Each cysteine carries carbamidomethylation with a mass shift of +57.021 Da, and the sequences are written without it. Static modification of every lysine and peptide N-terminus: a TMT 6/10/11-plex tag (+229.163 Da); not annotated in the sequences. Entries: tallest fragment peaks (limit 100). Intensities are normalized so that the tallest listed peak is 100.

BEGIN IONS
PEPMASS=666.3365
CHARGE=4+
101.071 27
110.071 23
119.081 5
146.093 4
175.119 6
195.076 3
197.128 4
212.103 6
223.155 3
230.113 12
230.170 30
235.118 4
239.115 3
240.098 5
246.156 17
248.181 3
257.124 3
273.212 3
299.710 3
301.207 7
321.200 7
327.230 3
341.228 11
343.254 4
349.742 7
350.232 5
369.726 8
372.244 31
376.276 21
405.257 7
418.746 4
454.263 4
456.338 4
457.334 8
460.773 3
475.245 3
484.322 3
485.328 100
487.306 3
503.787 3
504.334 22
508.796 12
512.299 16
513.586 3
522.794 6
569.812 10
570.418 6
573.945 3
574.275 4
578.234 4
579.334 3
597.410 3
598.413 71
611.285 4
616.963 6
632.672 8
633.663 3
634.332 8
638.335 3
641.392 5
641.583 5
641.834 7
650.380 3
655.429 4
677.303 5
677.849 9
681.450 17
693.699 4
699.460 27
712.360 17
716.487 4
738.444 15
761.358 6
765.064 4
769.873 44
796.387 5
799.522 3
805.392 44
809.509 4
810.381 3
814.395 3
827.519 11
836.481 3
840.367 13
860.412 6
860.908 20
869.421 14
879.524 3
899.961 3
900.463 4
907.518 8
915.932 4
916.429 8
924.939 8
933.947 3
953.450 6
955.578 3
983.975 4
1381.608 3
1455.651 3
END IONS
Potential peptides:
- AALLTQQADS(+79.97)SEDREPHQK (prob. 0.90)
- AALLTQQADSS(+79.97)EDREPHQK (prob. 0.05)
These differ only in where the modification sits.
Elemental formula: C103[13C]8H183N30[15N]2O41P
Matched intensity: 66%
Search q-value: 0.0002
From protein: Zinc phosphodiesterase ELAC protein 2 (Elac2, Q8CGS5)
Protein's organism: Rattus norvegicus
Neutral mass: 2661.317 Da
Peak identities (best match): 376.276 is y1, 504.334 is y2, 641.392 is y3, 321.200 is y3++, 738.444 is y4, 369.726 is y4++, 512.299 is y6++, 569.812 is y7++, 634.332 is y8++, 677.849 is y9++, 301.207 is b1, 372.244 is b2, 485.328 is b3, 598.413 is b4, 699.460 is b5, 827.519 is b6, 955.578 is b7, 487.306 is y2-NH3, 503.787 is y6-NH3++, 712.360 is y10-H3PO4++, 769.873 is y11-H3PO4++, 805.392 is y12-H3PO4++, 869.421 is y13-H3PO4++, 983.975 is y15-H3PO4++, 681.450 is b5-H2O, 809.509 is b6-H2O, 273.212 is a1, 457.334 is a3, 570.418 is a4, 799.522 is a6, 212.103 is TQ-H2O internal, 230.113 is TQ internal, 235.118 is PH internal, 257.124 is QQ internal, 101.071 is immonium Q, 110.071 is immonium H, 230.170 is tag ion

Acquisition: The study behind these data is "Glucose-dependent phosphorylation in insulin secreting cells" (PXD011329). In terms of species, the sample is from Rattus norvegicus. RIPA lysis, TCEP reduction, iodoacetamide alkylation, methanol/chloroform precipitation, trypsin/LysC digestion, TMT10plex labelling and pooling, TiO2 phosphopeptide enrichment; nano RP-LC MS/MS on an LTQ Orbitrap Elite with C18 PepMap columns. Recorded for this sample: strain: INS-1E; material: cell lysate; medium: Krebs-Ringer bicarbonate HEPES buffer; extract: TiO2 phosphopeptide-enriched; multiplexed conditions: high glucose 16.7 mM and low glucose 2.5 mM at 5, 30 and 60 min. enzyme=trypsin. The peptides were measured on LTQ Orbitrap Elite.